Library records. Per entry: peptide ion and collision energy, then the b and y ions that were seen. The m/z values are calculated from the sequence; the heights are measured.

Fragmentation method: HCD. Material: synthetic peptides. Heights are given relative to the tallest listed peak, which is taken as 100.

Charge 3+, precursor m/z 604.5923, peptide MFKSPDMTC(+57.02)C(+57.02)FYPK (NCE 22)
147.113 <11> [y1]
244.166 <68> [y2]
279.116 <16> [b2]
353.665 <13> [b6++]
357.668 <6> [y5++]
407.229 <22> [y3]
419.185 <16> [b7++]
437.683 <34> [y6++]
469.709 <25> [b8++]
488.207 <35> [y7++]
494.243 <7> [b4]
549.724 <7> [b9++]
553.727 <9> [y8++]
554.297 <14> [y4]
591.296 <1> [b5]
629.740 <3> [b10++]
659.767 <8> [y10++]
703.283 <19> [y11++]
706.323 <29> [b6]
714.328 <47> [y5]
767.330 <68> [y12++]
784.806 <16> [b12++]
833.332 <1> [b13++]
837.363 <23> [b7]
840.865 <100> [y13++]
874.359 <82> [y6]
938.411 <9> [b8]
975.406 <37> [y7]
1098.442 <2> [b9]
1106.447 <6> [y8]
1318.526 <3> [y10]
1405.558 <5> [y11]

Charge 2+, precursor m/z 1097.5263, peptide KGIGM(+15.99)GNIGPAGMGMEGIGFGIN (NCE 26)
133.061 <23> [y1]
246.145 <14> [y2]
299.208 <9> [b3]
303.166 <14> [y3]
450.235 <27> [y4]
503.265 <9> [b5]
507.256 <59> [y5]
620.340 <9> [y6]
629.308 <14> [b14++]
674.329 <27> [b7]
677.362 <32> [y7]
694.828 <9> [b15++]
759.349 <27> [b16++]
787.413 <100> [b8]
787.860 <45> [b17++]
806.404 <23> [y8]
844.435 <77> [b9]
872.913 <45> [b19++]
937.445 <18> [y9]
946.447 <45> [b20++]
974.958 <73> [b21++]
994.466 <14> [y10]
1012.524 <41> [b11]
1031.500 <41> [b22++]
1069.546 <27> [b12]
1200.586 <45> [b13]
1350.618 <14> [y14]
1388.648 <18> [b15]
1407.640 <23> [y15]

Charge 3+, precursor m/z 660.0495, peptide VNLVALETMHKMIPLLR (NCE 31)
175.119 <7> [y1]
214.119 <56> [b2]
327.203 <33> [b3]
426.271 <2> [b4]
498.340 <14> [y4]
504.313 <5> [y8++]
569.833 <2> [y9++]
611.424 <4> [y5]
620.357 <8> [y10++]
684.878 <10> [y11++]
741.420 <28> [y12++]
742.464 <14> [y6]
776.939 <100> [y13++]
826.473 <61> [y14++]
870.559 <10> [y7]
883.015 <43> [y15++]
940.036 <15> [y16++]
1007.618 <8> [y8]
1239.706 <2> [y10]
1368.749 <1> [y11]

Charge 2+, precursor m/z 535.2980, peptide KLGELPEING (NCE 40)
190.082 <52> [y2]
242.186 <7> [b2]
299.208 <4> [b3]
303.166 <5> [y3]
319.697 <4> [b6++]
428.250 <19> [b4]
529.262 <6> [y5]
541.334 <100> [b5]
638.387 <7> [b6]
767.430 <92> [b7]
880.514 <12> [b8]

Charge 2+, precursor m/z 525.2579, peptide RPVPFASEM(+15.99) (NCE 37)
166.053 <100> [y1]
225.645 <3> [b4++]
254.161 <11> [b2]
295.096 <6> [y2]
353.230 <40> [b3]
378.214 <1> [b7++]
382.128 <5> [y3]
450.282 <3> [b4]
453.165 <2> [y4]
597.351 <30> [b5]
668.388 <35> [b6]
697.286 <4> [y6]
755.420 <25> [b7]
884.462 <34> [b8]

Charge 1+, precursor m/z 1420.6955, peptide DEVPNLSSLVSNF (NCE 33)
166.086 <7> [y1]
245.077 <52> [b2]
280.129 <17> [y2]
344.145 <48> [b3]
367.161 <24> [y3]
441.198 <7> [b4]
466.230 <16> [y4]
555.241 <13> [b5]
668.325 <100> [b6]
753.378 <5> [y7]
755.357 <40> [b7]
842.389 <37> [b8]
955.473 <60> [b9]
1054.542 <26> [b10]
1077.557 <46> [y10]

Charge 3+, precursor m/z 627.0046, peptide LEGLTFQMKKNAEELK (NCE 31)
147.113 <34> [y1]
243.134 <40> [b2]
260.197 <22> [y2]
300.155 <19> [b3]
389.239 <4> [y3]
518.282 <3> [y4]
589.319 <7> [y5]
609.829 <5> [y10++]
683.363 <14> [y11++]
703.362 <8> [y6]
733.887 <29> [y12++]
745.887 <5> [b13++]
789.414 <4> [b7]
818.940 <100> [y14++]
831.457 <10> [y7]
866.951 <3> [b15++]
883.461 <43> [y15++]
959.552 <6> [y8]
1090.593 <4> [y9]
1218.651 <3> [y10]

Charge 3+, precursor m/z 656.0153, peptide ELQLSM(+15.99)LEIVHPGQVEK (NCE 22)
147.113 <2> [y1]
243.134 <9> [b2]
371.193 <12> [b3]
397.711 <2> [y7++]
447.246 <2> [y8++]
484.277 <4> [b4]
503.788 <9> [y9++]
568.309 <9> [y10++]
571.309 <1> [b5]
624.851 <16> [y11++]
657.357 <7> [y6]
698.369 <23> [y12++]
741.885 <100> [y13++]
794.416 <4> [y7]
798.427 <57> [y14++]
862.456 <22> [y15++]
893.484 <2> [y8]